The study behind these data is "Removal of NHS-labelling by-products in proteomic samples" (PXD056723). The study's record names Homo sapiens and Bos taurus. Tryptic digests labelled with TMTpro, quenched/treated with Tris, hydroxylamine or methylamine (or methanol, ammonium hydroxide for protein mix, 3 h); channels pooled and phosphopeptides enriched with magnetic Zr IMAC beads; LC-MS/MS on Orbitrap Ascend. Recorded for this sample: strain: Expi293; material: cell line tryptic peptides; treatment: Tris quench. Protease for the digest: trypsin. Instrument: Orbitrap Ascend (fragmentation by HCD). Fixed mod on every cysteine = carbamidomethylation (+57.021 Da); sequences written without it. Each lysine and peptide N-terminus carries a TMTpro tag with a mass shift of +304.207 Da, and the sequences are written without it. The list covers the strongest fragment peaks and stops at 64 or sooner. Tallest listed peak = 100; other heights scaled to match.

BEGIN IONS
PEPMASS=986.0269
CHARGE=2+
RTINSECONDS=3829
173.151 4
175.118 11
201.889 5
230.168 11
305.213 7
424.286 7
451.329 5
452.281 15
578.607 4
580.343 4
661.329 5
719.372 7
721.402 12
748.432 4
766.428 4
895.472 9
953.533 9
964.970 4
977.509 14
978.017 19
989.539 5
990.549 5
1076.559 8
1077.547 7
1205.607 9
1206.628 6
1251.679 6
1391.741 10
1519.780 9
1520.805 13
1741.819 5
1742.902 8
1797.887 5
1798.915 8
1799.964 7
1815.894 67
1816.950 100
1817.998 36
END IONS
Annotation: {"y1 +R": 175.118, "y9": 989.539, "y11 +ES": 1205.607, "y13 +SV": 1391.741, "y14 +Q": 1519.780, "b1 +F": 452.281, "b2 +Q": 580.343, "b4 +SV": 766.428, "b5 +E": 895.472, "b4-H2O": 748.432, "b9-H2O": 1206.628, "a1": 424.286, "parent-NH3 2+": 977.509, "intact tag": 305.213, "parent-NH3 2+ isotope": 978.017, "y9 isotope": 990.549}
Proposed sequence: FQSVESGANNVVFIR (good, 90%)
Modified residues: only the fixed ones
Elemental formula: C82[13C]7H140N22[15N]2O26
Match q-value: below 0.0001
Precursor neutral mass: 1970.039 Da
Stretches of unproven order: S3-V4, G7-I14